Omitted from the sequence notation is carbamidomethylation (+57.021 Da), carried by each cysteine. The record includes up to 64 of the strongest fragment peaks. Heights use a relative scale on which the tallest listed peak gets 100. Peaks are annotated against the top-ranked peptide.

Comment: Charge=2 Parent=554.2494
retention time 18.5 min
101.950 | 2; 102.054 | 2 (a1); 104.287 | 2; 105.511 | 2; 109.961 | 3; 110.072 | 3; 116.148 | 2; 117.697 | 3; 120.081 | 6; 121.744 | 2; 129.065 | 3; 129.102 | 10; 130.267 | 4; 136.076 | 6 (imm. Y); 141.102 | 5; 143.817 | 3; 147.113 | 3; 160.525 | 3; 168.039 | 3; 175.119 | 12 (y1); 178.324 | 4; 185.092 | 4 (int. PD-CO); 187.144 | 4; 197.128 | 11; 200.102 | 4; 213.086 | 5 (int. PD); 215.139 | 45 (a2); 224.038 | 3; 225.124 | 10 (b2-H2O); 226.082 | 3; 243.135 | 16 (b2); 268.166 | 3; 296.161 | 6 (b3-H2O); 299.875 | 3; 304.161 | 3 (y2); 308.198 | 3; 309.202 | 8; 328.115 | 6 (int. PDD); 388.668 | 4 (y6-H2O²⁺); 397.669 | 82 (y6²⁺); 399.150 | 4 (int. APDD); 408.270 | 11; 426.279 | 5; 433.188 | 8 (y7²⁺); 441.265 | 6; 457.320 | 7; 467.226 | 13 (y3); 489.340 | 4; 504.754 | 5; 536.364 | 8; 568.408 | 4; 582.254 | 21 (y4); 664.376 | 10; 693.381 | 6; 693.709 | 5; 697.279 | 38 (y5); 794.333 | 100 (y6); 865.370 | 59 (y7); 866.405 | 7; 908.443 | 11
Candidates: {"EIAPDDYER": 0.99}
Modifications: none
Mass error: -3.4 ppm
Organism: Homo sapiens
Order taken from the database: E1-I2

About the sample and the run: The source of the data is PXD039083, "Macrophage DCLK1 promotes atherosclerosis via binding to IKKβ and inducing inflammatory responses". The biological material was derived from Homo sapiens. Sample details: strain: HEK293T; material: cell lysate immunoprecipitate; genotype: Flag-DCLK1 overexpression; extract: co-immunoprecipitation. Digestion was done with trypsin. Instrument: Q Exactive Plus (fragmentation by HCD).